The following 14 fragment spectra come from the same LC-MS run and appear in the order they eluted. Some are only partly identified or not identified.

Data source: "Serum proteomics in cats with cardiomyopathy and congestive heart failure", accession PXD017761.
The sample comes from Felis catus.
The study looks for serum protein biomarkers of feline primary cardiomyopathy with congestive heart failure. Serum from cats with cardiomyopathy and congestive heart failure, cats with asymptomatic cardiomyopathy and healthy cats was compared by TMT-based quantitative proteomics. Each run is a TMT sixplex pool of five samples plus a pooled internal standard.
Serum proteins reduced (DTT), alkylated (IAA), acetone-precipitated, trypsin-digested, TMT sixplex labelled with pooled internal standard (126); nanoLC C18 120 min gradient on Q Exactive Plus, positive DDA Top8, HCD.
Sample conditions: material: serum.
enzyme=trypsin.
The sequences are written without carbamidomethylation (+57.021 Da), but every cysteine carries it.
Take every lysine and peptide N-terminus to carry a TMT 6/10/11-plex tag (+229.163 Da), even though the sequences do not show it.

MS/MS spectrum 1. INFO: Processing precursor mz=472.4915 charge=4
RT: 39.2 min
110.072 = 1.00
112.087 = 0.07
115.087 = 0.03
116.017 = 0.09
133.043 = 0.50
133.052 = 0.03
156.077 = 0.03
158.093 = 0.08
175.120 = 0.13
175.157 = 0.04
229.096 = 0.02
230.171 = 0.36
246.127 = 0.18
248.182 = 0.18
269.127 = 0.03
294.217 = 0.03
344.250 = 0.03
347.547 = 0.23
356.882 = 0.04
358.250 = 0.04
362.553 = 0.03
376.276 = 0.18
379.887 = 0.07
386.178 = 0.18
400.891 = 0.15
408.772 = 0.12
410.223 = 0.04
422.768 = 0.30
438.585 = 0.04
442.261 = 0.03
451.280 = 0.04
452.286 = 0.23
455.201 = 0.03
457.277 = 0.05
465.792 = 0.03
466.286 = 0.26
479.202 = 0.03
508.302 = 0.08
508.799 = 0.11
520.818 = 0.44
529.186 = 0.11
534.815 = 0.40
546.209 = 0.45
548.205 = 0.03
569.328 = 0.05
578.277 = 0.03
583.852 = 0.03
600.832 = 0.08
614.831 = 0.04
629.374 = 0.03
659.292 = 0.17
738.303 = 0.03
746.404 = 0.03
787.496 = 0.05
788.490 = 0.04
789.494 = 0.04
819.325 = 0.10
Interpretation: KQESHCICGN(-17.03)GR
ID confidence: 70%
Alternative assignments: something else - 30%
Interpreted peaks: 175.120 is y1; 386.178 is y4; 546.209 is y5; 659.292 is y6; 819.325 is y7; 294.217 is b1²⁺; 358.250 is b2²⁺; 422.768 is b3²⁺; 466.286 is b4²⁺; 534.815 is b5²⁺; 356.882 is b5³⁺; 614.831 is b6²⁺; 410.223 is b6³⁺; 158.093 is y1-NH3; 529.186 is y5-NH3; 457.277 is b4-H2O²⁺; 110.072 is Imm-H; 112.087 is Imm-R-NH3; 133.043 is Imm-C(cam); 230.171 is cleaved tag

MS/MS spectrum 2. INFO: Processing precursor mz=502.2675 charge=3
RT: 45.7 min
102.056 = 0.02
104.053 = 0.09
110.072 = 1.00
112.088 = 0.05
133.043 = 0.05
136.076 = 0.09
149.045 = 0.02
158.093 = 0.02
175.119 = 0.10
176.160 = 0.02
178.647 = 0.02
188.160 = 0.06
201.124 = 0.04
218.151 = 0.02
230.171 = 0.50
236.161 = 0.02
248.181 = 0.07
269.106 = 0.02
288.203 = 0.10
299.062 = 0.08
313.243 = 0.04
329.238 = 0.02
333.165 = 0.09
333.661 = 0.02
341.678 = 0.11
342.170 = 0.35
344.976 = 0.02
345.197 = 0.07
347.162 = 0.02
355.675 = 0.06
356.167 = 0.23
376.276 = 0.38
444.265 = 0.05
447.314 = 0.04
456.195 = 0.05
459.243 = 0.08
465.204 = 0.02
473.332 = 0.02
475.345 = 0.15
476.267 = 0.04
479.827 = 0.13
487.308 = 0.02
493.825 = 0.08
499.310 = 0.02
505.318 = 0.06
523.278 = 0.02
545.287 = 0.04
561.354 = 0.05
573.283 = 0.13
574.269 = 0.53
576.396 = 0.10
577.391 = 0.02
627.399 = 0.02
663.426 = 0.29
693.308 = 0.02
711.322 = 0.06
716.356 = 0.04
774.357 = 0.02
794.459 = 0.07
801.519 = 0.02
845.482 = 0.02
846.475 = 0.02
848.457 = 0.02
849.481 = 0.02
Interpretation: DNN(+0.98)HMSTVK
ID confidence: 95%
Elemental formula: C57[13C]8H107N15[15N]2O21S; Error: +3.3 ppm; Share of listed intensity explained: 61%; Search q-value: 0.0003; Residues the ladder does not order: none
Interpreted peaks: 376.276 is y1; 475.345 is y2; 576.396 is y3; 663.426 is y4; 794.459 is y5; 345.197 is b1; 459.243 is b2; 574.269 is b3; 711.322 is b4; 356.167 is b4²⁺; 465.204 is b6²⁺; 347.162 is b4-H2O²⁺; 456.195 is b6-H2O²⁺; 201.124 is int TV; 269.106 is int HM; 104.053 is Imm-M; 110.072 is Imm-H; 230.171 is cleaved tag

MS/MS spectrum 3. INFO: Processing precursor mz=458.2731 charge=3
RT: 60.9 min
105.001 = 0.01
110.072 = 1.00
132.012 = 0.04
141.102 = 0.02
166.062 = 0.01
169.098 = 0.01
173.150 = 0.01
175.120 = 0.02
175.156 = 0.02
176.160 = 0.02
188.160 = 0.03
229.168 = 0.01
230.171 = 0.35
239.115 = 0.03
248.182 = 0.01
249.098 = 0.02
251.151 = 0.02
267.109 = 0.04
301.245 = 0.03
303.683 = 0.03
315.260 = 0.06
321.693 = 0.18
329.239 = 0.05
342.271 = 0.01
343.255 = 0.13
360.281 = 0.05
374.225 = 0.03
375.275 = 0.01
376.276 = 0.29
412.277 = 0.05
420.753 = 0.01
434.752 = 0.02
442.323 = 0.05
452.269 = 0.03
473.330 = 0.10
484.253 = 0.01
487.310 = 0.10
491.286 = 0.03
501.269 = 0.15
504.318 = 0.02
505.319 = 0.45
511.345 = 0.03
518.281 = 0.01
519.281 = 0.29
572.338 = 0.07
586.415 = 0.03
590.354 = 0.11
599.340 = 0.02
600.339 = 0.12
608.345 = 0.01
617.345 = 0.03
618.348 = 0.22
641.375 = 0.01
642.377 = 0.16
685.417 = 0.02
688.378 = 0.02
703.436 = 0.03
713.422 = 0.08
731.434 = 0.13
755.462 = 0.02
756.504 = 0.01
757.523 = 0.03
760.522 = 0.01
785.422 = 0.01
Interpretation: GSLVPASAANVR via the M+2 peak
ID confidence: 65%
Alternative assignments: something else - 35%
Interpreted peaks: 175.120 is y1; 617.345 is y6; 688.378 is y7; 785.422 is y8; 374.225 is b2; 487.310 is b3; 230.171 is cleaved tag; 618.348 is y6 iso1

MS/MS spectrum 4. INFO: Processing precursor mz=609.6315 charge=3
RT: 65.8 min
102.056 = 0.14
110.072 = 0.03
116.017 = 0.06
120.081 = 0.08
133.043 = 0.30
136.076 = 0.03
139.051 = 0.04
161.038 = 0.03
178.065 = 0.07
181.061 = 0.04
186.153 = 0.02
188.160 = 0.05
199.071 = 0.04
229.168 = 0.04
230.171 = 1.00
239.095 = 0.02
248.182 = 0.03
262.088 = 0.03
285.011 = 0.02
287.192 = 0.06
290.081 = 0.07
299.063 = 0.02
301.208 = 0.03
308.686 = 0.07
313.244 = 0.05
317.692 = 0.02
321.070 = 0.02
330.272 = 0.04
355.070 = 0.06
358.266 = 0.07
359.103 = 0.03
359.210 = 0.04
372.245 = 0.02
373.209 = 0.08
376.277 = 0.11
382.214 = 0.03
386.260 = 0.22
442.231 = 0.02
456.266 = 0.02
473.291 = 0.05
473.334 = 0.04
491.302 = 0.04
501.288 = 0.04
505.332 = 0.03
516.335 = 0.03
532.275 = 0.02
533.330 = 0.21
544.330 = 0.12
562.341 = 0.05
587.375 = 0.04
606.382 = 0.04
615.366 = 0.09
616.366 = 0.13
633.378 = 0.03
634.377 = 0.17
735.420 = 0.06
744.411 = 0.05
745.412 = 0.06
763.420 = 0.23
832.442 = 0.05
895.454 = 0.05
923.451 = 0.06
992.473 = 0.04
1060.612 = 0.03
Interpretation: no peptide assigned

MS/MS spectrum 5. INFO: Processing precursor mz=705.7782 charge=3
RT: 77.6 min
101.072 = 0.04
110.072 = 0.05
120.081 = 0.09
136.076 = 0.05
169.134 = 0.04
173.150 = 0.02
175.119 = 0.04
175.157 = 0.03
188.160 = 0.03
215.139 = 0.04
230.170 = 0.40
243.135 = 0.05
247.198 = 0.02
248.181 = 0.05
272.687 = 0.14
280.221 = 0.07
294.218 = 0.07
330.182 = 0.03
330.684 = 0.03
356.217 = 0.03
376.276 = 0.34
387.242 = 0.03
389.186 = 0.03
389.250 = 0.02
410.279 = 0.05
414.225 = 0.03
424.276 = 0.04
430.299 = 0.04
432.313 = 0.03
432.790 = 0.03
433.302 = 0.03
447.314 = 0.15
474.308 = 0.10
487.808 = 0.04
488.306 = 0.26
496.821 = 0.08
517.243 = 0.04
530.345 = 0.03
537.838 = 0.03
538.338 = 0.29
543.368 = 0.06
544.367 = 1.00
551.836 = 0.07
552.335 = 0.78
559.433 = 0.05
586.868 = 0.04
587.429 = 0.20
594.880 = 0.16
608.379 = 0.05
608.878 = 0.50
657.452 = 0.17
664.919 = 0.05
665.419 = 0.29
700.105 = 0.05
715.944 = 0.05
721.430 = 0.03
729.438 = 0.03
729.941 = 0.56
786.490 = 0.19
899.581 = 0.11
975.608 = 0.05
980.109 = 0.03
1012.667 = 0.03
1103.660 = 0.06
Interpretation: not identified

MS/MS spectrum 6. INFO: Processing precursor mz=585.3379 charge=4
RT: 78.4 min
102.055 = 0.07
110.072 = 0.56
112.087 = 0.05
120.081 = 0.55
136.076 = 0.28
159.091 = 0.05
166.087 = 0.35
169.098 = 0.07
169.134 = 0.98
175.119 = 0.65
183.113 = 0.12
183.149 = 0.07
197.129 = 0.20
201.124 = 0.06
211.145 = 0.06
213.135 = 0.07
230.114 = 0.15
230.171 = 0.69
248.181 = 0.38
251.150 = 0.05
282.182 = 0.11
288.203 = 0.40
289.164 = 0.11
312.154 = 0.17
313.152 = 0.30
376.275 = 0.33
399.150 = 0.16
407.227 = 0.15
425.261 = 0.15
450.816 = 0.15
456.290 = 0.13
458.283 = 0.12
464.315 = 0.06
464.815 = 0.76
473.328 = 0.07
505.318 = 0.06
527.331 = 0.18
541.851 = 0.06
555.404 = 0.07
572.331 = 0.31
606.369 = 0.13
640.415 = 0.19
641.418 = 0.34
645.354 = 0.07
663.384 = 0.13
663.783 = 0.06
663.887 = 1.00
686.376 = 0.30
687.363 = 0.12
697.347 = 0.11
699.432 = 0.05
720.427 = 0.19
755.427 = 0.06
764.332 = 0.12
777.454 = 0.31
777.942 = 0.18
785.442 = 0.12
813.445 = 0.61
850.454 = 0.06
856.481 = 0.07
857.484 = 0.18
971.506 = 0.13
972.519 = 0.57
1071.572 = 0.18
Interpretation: VELKPGEDLNVNFHLR
ID confidence: 75%
Alternative assignments: something else - 25%
Interpreted peaks: 175.119 is y1; 288.203 is y2; 425.261 is y3; 213.135 is y3²⁺; 572.331 is y4; 686.376 is y5; 785.442 is y6; 458.283 is b2; 464.815 is b4²⁺; 541.851 is b6²⁺; 606.369 is b7²⁺; 663.887 is b8²⁺; 720.427 is b9²⁺; 777.454 is b10²⁺; 697.347 is y12-NH3²⁺; 399.150 is int PGED; 102.055 is Imm-E; 110.072 is Imm-H; 112.087 is Imm-R-NH3; 120.081 is Imm-F; 230.171 is cleaved tag

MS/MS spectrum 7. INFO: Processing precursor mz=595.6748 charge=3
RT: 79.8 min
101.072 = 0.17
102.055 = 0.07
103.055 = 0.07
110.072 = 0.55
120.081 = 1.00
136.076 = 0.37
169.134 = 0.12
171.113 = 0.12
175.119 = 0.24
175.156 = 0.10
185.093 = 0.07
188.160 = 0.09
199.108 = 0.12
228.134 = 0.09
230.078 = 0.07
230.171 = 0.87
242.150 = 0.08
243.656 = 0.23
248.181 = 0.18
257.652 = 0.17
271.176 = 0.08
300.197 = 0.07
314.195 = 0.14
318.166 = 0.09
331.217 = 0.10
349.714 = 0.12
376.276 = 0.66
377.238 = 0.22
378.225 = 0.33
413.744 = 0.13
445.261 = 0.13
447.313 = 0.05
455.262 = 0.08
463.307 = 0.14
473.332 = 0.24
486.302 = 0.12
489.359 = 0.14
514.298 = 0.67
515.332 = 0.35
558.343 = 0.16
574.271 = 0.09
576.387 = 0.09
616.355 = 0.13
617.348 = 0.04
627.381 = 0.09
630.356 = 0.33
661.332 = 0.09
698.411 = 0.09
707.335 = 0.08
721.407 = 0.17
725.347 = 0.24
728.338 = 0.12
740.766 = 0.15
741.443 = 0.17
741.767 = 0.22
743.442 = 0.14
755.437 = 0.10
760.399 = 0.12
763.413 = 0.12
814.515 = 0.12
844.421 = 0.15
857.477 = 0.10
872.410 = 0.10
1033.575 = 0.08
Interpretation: FHLAGATNLN(+0.98)GGLLR via the M+1 peak
ID confidence: 90%
Elemental formula: C77[13C]4H131N22[15N]O22; Share of listed intensity explained: 53%; Residues the ladder does not order: G11-L14
Interpreted peaks: 175.119 is y1; 515.332 is y5; 630.356 is y6; 743.442 is y7; 857.477 is y8; 377.238 is b1; 514.298 is b2; 257.652 is b2²⁺; 627.381 is b3; 314.195 is b3²⁺; 698.411 is b4; 349.714 is b4²⁺; 755.437 is b5; 378.225 is b5²⁺; 413.744 is b6²⁺; 271.176 is y2-NH3; 455.262 is b7-H2O²⁺; 486.302 is a2; 171.113 is int GL; 228.134 is int NL; 230.078 is int N(+0.98)GG; 242.150 is int LAG; 110.072 is Imm-H; 120.081 is Imm-F; 230.171 is cleaved tag

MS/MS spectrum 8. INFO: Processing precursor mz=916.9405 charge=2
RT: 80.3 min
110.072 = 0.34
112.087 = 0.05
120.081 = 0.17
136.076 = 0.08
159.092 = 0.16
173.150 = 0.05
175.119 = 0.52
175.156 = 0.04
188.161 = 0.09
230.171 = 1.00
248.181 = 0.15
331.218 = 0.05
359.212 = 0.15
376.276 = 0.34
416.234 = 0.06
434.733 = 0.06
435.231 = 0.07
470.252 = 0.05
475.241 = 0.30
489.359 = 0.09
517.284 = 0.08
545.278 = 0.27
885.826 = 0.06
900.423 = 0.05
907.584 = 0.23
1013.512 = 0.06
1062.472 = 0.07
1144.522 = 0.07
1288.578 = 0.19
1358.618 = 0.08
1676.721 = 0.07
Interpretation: EGEPEELMVDNWR
ID confidence: 99%
Elemental formula: C76[13C]4H122N19[15N]O27S; Error: +2.8 ppm; Share of listed intensity explained: 61%; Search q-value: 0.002; Residues the ladder does not order: P4-E6, V9-D10, N11-W12
Interpreted peaks: 175.119 is y1; 475.241 is y3; 1288.578 is y10; 359.212 is b1; 416.234 is b2; 545.278 is b3; 900.423 is b6; 1013.512 is b7; 1144.522 is b8; 1358.618 is b10; 331.218 is a1; 517.284 is a3; 112.087 is Imm-R-NH3; 159.092 is Imm-W; 230.171 is cleaved tag

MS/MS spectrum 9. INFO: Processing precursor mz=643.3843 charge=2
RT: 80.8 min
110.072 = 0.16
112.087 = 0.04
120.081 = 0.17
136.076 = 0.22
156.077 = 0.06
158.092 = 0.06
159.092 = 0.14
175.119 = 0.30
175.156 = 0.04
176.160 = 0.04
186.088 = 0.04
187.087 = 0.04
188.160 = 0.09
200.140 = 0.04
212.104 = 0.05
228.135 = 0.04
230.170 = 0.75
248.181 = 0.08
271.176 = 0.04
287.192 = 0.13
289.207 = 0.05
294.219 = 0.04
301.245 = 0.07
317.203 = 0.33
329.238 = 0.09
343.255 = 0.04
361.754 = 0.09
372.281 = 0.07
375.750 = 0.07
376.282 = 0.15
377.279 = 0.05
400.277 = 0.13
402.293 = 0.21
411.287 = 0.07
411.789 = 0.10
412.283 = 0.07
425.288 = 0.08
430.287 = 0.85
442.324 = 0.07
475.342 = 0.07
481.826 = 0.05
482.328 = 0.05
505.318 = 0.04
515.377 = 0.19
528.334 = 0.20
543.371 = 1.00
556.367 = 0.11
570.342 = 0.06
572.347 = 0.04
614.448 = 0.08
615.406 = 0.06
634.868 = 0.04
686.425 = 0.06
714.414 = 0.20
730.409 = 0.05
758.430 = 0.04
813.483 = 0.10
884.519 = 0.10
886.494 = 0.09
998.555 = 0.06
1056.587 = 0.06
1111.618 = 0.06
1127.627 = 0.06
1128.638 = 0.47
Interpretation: GLQWVANIR
ID confidence: 75%
Alternative assignments: something else - 25%
Interpreted peaks: 175.119 is y1; 572.347 is y5; 758.430 is y6; 886.494 is y7; 287.192 is b1; 400.277 is b2; 528.334 is b3; 714.414 is b4; 813.483 is b5; 884.519 is b6; 998.555 is b7; 158.092 is y1-NH3; 271.176 is y2-NH3; 372.281 is a2; 634.868 is p-NH3²⁺; 112.087 is Imm-R-NH3; 159.092 is Imm-W; 230.170 is cleaved tag

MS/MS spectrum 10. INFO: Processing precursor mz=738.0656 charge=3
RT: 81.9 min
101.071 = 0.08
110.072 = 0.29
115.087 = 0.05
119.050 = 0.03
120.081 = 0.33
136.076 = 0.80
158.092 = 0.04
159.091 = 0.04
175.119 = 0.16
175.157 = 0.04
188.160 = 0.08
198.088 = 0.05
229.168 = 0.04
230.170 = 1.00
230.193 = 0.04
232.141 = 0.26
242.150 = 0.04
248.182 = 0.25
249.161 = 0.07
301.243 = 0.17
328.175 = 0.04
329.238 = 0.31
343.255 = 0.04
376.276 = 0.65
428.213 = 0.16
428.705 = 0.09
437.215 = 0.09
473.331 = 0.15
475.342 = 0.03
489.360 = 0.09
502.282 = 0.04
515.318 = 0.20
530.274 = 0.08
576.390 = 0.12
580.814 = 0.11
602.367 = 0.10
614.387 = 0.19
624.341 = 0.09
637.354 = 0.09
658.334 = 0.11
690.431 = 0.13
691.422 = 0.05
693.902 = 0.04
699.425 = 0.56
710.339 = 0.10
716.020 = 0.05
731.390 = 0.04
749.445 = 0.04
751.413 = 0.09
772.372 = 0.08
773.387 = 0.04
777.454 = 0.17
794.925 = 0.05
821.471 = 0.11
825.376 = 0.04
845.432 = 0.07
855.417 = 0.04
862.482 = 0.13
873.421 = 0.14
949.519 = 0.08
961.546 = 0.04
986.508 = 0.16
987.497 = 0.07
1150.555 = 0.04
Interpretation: DNAQNTLYLQMNSLK via the M+1 peak
ID confidence: 90%
Elemental formula: C90[13C]8H161N23[15N]2O30S; Share of listed intensity explained: 42%; Residues the ladder does not order: D1-A3, Y8-L9
Interpreted peaks: 376.276 is y1; 489.360 is y2; 576.390 is y3; 690.431 is y4; 821.471 is y5; 949.519 is y6; 530.274 is b3; 658.334 is b4; 772.372 is b5; 873.421 is b6; 986.508 is b7; 855.417 is b6-H2O; 502.282 is a3; 845.432 is a6; 101.071 is Imm-Q; 136.076 is Imm-Y; 230.170 is cleaved tag

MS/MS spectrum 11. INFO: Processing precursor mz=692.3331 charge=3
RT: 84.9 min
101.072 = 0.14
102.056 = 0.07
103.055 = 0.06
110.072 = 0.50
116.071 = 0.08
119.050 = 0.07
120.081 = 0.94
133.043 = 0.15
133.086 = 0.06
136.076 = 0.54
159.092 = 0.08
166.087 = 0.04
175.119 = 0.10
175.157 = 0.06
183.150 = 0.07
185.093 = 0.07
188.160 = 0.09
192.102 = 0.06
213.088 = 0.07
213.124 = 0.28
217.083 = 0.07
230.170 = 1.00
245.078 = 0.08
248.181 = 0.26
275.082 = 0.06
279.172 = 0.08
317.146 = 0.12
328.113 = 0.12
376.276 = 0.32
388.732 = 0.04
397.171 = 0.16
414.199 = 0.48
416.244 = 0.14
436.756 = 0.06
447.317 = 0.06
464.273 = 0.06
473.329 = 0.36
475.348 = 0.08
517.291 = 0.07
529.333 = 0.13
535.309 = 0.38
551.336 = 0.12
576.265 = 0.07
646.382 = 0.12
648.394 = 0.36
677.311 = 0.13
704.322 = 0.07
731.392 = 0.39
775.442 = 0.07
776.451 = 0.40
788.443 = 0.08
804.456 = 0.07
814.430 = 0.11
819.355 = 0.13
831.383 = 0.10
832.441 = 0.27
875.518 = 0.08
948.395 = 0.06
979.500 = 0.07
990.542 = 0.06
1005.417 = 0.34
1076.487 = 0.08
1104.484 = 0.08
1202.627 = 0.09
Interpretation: WLSDTFTCNVAHPPSN
ID confidence: 90%
Elemental formula: C89[13C]4H136N23[15N]O28S; Error: -0.3 ppm; Share of listed intensity explained: 40%; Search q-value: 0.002; Residues the ladder does not order: W1-L2, S3-D4, T7-H12, P14-N16
Interpreted peaks: 317.146 is y3; 414.199 is y4; 529.333 is b2; 731.392 is b4; 832.441 is b5; 979.500 is b6; 397.171 is y4-NH3; 814.430 is b5-H2O; 110.072 is Imm-H; 120.081 is Imm-F; 133.043 is Imm-C(cam); 159.092 is Imm-W; 230.170 is cleaved tag

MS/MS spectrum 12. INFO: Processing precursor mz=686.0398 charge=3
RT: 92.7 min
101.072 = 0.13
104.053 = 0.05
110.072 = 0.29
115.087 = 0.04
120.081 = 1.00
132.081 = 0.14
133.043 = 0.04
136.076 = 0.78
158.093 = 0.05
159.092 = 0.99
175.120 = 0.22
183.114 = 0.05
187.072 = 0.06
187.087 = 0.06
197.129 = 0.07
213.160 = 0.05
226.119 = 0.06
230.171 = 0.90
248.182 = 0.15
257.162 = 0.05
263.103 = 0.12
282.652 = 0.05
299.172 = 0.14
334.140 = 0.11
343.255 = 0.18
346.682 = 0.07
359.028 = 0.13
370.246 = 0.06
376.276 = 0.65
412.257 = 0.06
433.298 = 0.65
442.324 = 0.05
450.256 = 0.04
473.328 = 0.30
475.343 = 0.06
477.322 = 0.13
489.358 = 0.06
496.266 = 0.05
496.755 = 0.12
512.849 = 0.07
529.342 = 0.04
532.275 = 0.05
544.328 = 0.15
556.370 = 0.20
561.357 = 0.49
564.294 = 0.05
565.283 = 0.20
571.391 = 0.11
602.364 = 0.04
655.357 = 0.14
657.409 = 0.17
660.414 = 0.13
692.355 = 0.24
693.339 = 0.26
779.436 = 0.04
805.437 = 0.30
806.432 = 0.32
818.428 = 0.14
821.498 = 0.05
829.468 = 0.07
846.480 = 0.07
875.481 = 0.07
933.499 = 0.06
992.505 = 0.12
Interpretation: GYN(+0.98)QLWAFDAVQGK
ID confidence: 85%
Alternative assignments: GYNQ(+0.98)LWAFDAVQGK - 5%
Elemental formula: C90[13C]8H144N20[15N]2O26; Error: +7.0 ppm; Share of listed intensity explained: 61%; Residues the ladder does not order: G1-Y2, A7-V11
Interpreted peaks (top candidate): 376.276 is y1; 433.298 is y2; 561.357 is y3; 450.256 is b2; 565.283 is b3; 693.339 is b4; 806.432 is b5; 992.505 is b6; 544.328 is y3-NH3; 829.468 is y6-NH3; 187.072 is int DA; 263.103 is int FD; 299.172 is int AVQ; 334.140 is int AFD; 101.072 is Imm-Q; 120.081 is Imm-F; 136.076 is Imm-Y; 159.092 is Imm-W; 230.171 is cleaved tag

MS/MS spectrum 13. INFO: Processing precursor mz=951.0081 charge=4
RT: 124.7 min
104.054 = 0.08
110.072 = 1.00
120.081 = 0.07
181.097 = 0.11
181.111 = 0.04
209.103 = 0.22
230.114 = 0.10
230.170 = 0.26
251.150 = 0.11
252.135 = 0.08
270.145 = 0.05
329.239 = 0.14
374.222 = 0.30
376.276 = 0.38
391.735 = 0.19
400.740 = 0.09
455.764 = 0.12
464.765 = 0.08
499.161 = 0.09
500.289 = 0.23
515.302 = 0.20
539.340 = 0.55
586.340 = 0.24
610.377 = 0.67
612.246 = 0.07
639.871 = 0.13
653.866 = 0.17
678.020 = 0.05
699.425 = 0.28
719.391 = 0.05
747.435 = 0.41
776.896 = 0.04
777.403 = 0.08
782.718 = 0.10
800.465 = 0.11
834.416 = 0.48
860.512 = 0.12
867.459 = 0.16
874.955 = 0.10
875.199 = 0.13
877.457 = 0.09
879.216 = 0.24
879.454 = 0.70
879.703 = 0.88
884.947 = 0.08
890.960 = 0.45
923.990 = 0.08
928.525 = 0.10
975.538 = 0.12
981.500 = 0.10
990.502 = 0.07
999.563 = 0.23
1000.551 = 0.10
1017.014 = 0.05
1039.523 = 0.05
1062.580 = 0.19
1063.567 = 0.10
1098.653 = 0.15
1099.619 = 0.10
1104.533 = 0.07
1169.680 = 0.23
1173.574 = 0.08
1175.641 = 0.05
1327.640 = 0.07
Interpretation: VADALTQAVAHMDDLPTAM(+15.99)SALSDLHAYKLR via the M+2 peak
ID confidence: 75%
Alternative assignments: VADALTQAVAHMDDLPTAMSALSDLH(+15.99)AYKLR via the M+2 peak - 10%; VADALTQAVAHMDDLP(+15.99)TAMSALSDLHAYKLR via the M+2 peak - 5%
Interpreted peaks (top candidate): 877.457 is y21³⁺; 329.239 is b1; 515.302 is b3; 586.340 is b4; 699.425 is b5; 800.465 is b6; 928.525 is b7; 999.563 is b8; 1098.653 is b9; 1169.680 is b10; 653.866 is b11²⁺; 719.391 is b12²⁺; 776.896 is b13²⁺; 834.416 is b14²⁺; 890.960 is b15²⁺; 981.500 is b17-NH3²⁺; 1017.014 is b18-NH3²⁺; 252.135 is int PTA-H2O; 270.145 is int PTA; 499.161 is int HMDD; 104.054 is Imm-M; 110.072 is Imm-H; 230.170 is cleaved tag; 777.403 is b13²⁺ iso1

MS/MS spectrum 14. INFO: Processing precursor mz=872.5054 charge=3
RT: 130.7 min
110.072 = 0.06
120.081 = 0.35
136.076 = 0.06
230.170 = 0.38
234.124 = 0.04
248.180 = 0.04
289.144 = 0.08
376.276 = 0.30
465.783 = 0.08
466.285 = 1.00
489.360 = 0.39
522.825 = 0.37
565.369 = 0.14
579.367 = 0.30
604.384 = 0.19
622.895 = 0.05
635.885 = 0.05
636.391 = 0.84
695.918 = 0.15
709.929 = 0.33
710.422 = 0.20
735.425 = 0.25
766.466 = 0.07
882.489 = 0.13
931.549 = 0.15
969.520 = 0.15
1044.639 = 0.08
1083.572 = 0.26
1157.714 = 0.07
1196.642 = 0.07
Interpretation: VFPSALSIEEISSLPVEPLK via the M+2 peak
ID confidence: 50%
Alternative assignments: GVRVMKGSSAFLFGDDLK via the M+1 peak - 15%; something else - 35%
Interpreted peaks (top candidate): 376.276 is y1; 489.360 is y2; 931.549 is b7; 1044.639 is b8; 120.081 is Imm-F; 230.170 is cleaved tag